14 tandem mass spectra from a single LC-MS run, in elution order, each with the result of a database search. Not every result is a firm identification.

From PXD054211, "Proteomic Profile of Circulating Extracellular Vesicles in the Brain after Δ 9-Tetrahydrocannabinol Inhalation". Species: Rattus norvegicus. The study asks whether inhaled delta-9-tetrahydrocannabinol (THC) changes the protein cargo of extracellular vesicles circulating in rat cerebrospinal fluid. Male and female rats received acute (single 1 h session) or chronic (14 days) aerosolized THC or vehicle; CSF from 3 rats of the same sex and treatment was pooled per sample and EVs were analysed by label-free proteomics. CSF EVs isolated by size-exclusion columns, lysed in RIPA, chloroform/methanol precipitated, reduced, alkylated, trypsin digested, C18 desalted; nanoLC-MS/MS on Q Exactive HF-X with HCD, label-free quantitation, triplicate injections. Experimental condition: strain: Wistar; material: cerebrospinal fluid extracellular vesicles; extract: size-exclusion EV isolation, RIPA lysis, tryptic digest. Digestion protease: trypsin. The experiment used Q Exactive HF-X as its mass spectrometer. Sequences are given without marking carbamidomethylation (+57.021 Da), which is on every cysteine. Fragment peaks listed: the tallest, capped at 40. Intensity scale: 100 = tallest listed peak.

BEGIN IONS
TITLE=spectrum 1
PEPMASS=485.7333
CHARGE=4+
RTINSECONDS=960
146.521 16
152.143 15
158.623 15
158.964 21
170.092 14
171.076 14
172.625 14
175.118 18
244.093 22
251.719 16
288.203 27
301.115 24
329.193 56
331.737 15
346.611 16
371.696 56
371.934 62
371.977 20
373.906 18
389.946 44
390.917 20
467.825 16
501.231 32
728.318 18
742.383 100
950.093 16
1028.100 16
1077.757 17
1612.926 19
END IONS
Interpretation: GEKGEP(ox)GGAGADGVP(ox)GKDGPR
ID confidence: 35%
Matched peaks: 175.118 = y(1), 244.093 = GAD internal, 301.115 = GADG internal, 329.193 = y(3), 371.696 = y(7) 2+, 501.231 = b(5), 728.318 = b(8), 742.383 = y(7)

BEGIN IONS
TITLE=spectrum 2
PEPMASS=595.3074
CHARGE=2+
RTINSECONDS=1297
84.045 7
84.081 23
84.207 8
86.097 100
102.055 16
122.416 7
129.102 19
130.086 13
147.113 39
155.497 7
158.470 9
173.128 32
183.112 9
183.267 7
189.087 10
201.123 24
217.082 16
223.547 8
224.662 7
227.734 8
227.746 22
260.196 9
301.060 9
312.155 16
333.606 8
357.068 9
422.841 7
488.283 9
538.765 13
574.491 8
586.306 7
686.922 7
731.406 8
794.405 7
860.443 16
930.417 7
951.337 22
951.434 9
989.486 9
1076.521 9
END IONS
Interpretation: LSEEDKNNIK
ID confidence: 99%
Bonds covered: 7 of 9; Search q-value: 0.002; Taxon: Rattus norvegicus
Matched peaks: 84.045 = E-H2O immonium, 84.081 = K-NH3 immonium, 86.097 = L/I immonium, 102.055 = E immonium, 129.102 = y(1)-H2O, 130.086 = y(1)-NH3, 147.113 = y(1), 173.128 = a(2), 183.112 = b(2)-H2O, 189.087 = SE-CO internal, 201.123 = b(2), 217.082 = SE internal, 260.196 = y(2), 312.155 = b(3)-H2O, 488.283 = y(4), 538.765 = y(9) 2+, 586.306 = precursor-H2O 2+, 731.406 = y(6), 860.443 = y(7), 930.417 = b(8), 989.486 = y(8), 1076.521 = y(9)

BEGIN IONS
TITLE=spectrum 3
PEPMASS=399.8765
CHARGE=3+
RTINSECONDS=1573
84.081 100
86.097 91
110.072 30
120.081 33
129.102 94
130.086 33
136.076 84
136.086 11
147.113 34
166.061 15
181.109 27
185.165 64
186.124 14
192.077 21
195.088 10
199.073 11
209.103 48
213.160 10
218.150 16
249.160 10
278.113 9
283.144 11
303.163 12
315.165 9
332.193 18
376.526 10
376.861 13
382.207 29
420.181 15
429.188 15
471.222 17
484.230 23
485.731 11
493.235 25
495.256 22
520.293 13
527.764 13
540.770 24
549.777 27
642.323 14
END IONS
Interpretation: VLSAADKTNIK + a calcium ion in place of two protons (+37.947 Da) (site open)
ID confidence: 40%
Matched peaks: 84.081 = K-NH3 immonium, 86.097 = L/I immonium, 129.102 = y(1)-H2O, 130.086 = y(1)-NH3, 147.113 = y(1), 185.165 = a(2), 213.160 = b(2), 484.230 = y(9)-H2O 2+, 493.235 = y(9) 2+, 540.770 = y(10)-H2O 2+, 549.777 = y(10) 2+

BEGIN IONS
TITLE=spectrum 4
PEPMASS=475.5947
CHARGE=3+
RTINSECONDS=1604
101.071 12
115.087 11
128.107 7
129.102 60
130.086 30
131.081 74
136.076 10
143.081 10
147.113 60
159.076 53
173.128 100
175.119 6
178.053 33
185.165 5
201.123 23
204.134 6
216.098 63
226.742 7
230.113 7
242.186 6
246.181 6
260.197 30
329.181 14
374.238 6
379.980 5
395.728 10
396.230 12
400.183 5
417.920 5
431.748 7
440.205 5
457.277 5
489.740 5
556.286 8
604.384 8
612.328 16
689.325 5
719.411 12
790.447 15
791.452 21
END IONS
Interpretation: TVLGNDGHREVVK at M+1
ID confidence: 75%
Matched peaks: 129.102 = y(1)-H2O, 130.086 = y(1)-NH3, 147.113 = y(1), 173.128 = y(3) 2+, 201.123 = b(2), 246.181 = y(2), 400.183 = LGND internal, 612.328 = y(11) 2+

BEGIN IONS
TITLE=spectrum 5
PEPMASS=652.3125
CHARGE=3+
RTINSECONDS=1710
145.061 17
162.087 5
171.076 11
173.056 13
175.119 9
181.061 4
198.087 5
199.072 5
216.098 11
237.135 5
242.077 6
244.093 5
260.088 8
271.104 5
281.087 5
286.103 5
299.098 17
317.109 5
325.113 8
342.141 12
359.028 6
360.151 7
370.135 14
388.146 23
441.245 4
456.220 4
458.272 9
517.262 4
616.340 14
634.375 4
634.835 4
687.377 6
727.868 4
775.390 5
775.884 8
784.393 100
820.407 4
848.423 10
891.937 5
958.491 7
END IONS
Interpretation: GDSGAP(ox)GERGPP(ox)GTAGTP(ox)GLR
ID confidence: 75%
Matched peaks: 145.061 = a(2), 171.076 = P(ox)G internal, 173.056 = b(2), 175.119 = y(1), 198.087 = SGA-H2O internal, 216.098 = SGA internal, 242.077 = b(3)-H2O, 260.088 = b(3), 299.098 = b(4)-H2O, 317.109 = b(4), 360.151 = a(5), 370.135 = b(5)-H2O, 388.146 = b(5), 441.245 = y(4)-NH3, 456.220 = P(ox)GER internal, 458.272 = y(4), 616.340 = y(6), 634.835 = y(13) 2+, 687.377 = y(7), 727.868 = y(15) 2+, 775.390 = y(16)-H2O 2+, 775.884 = y(16)-NH3 2+, 784.393 = y(16) 2+, 848.423 = y(18) 2+, 891.937 = y(19) 2+, 958.491 = y(10)

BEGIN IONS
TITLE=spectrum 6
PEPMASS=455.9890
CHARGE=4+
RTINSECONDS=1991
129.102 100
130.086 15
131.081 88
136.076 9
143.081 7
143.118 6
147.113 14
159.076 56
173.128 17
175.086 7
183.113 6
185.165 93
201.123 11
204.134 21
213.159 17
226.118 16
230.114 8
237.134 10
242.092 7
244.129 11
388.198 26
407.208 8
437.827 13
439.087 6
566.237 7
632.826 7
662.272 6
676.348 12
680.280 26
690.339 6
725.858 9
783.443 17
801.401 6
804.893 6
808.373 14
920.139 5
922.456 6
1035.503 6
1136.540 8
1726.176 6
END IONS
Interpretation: VLSAADKTNIKNCW(ox)GK
ID confidence: 75%
Matched peaks: 129.102 = y(1)-H2O, 130.086 = y(1)-NH3, 147.113 = y(1), 185.165 = a(2), 204.134 = y(2), 213.159 = b(2), 230.114 = SAA internal, 388.198 = y(3)-H2O, 566.237 = y(4), 632.826 = y(10) 2+, 680.280 = y(5), 690.339 = y(11) 2+, 725.858 = y(12) 2+, 804.893 = y(14) 2+, 808.373 = y(6), 1035.503 = y(8), 1136.540 = y(9)

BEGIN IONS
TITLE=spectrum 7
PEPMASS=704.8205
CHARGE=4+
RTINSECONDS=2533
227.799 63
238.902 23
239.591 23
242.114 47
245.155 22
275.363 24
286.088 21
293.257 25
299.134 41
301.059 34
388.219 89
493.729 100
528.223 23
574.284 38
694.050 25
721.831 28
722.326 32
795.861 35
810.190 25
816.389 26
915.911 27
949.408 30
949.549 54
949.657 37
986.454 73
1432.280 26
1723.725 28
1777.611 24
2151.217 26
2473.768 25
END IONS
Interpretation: GGP(ox)GERGEHGPP(ox)GPAGFP(ox)GAP(ox)GQNGEP(ox)GAK
ID confidence: 30%
Matched peaks: 242.114 = P(ox)GA internal, 299.134 = P(ox)GQ internal, 388.219 = y(4), 493.729 = y(10) 2+, 574.284 = y(6), 721.831 = b(16) 2+, 722.326 = b(16) 2+ M+1, 816.389 = y(8), 915.911 = b(20) 2+, 986.454 = y(10)

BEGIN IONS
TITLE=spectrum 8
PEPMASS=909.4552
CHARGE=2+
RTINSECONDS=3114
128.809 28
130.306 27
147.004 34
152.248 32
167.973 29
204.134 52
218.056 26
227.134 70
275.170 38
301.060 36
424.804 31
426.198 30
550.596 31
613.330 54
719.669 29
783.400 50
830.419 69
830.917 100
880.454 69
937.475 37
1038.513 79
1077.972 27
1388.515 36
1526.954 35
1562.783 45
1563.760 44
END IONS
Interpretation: TGPP(ox)GPSGITGPP(ox)GPP(ox)GAAGK
ID confidence: 70%
Matched peaks: 204.134 = y(2), 275.170 = y(3), 426.198 = b(5), 613.330 = y(7), 783.400 = y(9), 830.419 = y(19) 2+, 830.917 = y(19) 2+ M+1, 880.454 = y(10), 937.475 = y(11), 1038.513 = y(12), 1562.783 = y(18)

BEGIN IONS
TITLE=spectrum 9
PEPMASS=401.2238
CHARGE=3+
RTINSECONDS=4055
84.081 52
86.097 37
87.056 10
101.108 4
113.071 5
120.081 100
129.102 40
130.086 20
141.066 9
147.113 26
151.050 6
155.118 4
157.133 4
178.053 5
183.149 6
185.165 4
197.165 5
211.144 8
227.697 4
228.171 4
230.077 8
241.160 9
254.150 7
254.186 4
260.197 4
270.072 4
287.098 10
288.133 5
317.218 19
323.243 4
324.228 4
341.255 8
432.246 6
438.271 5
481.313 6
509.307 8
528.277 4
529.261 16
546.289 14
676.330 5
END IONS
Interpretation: KVINAFD(-h2o)DGLK
ID confidence: 85%
Bonds covered: 8 of 10; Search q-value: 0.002
Matched peaks: 84.081 = K-NH3 immonium, 86.097 = L/I immonium, 87.056 = N immonium, 101.108 = a(1), 120.081 = F immonium, 129.102 = y(1)-H2O, 130.086 = y(1)-NH3, 147.113 = y(1), 211.144 = b(2)-NH3, 228.171 = b(2), 260.197 = y(2), 270.072 = D(-h2o)DG internal, 317.218 = y(3), 323.243 = b(3)-H2O, 324.228 = b(3)-NH3, 341.255 = b(3), 432.246 = y(4), 438.271 = b(4)-NH3, 509.307 = b(5)-NH3, 528.277 = b(10) 2+, 529.261 = y(5), 676.330 = y(6)

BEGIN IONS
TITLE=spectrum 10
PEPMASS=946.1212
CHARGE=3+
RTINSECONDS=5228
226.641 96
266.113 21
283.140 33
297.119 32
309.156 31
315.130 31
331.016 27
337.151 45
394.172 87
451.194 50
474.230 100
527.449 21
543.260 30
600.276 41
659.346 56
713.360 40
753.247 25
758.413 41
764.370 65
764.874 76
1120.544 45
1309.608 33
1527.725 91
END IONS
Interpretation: GEQGPAGPP(ox)GFQGLP(ox)GPSGTAGEVGKP(ox)GER
ID confidence: 35%
Matched peaks: 283.140 = QGP internal, 297.119 = b(3)-H2O, 315.130 = b(3), 451.194 = b(5)-H2O, 474.230 = y(4), 600.276 = PP(ox)GFQG internal, 659.346 = y(6), 758.413 = y(7), 764.370 = y(16) 2+, 764.874 = y(16) 2+ M+1, 1120.544 = y(23) 2+, 1309.608 = b(14), 1527.725 = y(16)

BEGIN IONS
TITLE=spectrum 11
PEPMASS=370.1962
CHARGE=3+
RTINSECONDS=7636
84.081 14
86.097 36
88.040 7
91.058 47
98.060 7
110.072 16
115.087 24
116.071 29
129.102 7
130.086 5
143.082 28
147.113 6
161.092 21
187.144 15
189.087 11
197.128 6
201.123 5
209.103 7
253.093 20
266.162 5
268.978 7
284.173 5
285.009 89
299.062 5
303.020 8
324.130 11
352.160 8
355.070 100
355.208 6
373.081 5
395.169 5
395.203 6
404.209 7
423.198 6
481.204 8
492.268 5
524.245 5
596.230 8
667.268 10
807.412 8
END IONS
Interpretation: STLSDLHAHK
ID confidence: 95%
Bonds covered: 6 of 9; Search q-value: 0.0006
Matched peaks: 84.081 = K-NH3 immonium, 86.097 = L/I immonium, 88.040 = D immonium, 110.072 = H immonium, 129.102 = y(1)-H2O, 130.086 = y(1)-NH3, 147.113 = y(1), 161.092 = a(2), 189.087 = b(2), 266.162 = y(2)-H2O, 284.173 = y(2), 355.208 = y(3), 395.203 = y(7)-H2O 2+, 404.209 = y(7) 2+, 492.268 = y(4), 807.412 = y(7)

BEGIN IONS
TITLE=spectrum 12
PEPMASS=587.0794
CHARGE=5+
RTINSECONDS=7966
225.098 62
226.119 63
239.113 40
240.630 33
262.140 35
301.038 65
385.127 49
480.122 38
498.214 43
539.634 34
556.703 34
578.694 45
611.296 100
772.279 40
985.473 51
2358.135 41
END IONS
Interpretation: SHCLLVTLACHHPGDFTPAM(ox)HASLDK
ID confidence: 40%
Close rivals: SHCLLVTLACHHPGDFTP(ox)AMHASLDK, probability 15%
Positional isomers that this scan does not fully resolve.
Matched peaks under the best match: 225.098 = b(2), 262.140 = y(2), 385.127 = b(3), 498.214 = b(4), 611.296 = b(5), 985.473 = y(9)

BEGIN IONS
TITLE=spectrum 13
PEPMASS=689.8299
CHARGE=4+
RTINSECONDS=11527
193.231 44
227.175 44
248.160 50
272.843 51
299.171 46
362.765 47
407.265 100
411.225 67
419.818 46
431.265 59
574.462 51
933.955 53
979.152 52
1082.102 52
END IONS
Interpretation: NALFCLETAWASISNSQESHVYTK
ID confidence: 60%
Matched peaks: 248.160 = y(2), 299.171 = b(3), 411.225 = y(3)

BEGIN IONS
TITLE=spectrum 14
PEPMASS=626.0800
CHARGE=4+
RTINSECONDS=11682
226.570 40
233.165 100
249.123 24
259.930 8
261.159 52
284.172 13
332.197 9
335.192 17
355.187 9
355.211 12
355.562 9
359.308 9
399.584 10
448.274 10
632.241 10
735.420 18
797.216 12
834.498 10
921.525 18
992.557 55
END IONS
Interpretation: FTPAM(ox)HASLDKFFASVSTVLTSK
ID confidence: 50%
Close rivals: FTP(ox)AMHASLDKFFASVSTVLTSK, probability 30%
Positional isomers that this scan does not fully resolve.
Matched peaks under the best match: 249.123 = b(2), 335.192 = y(3), 448.274 = y(4), 735.420 = y(7), 834.498 = y(8), 921.525 = y(9), 992.557 = y(10)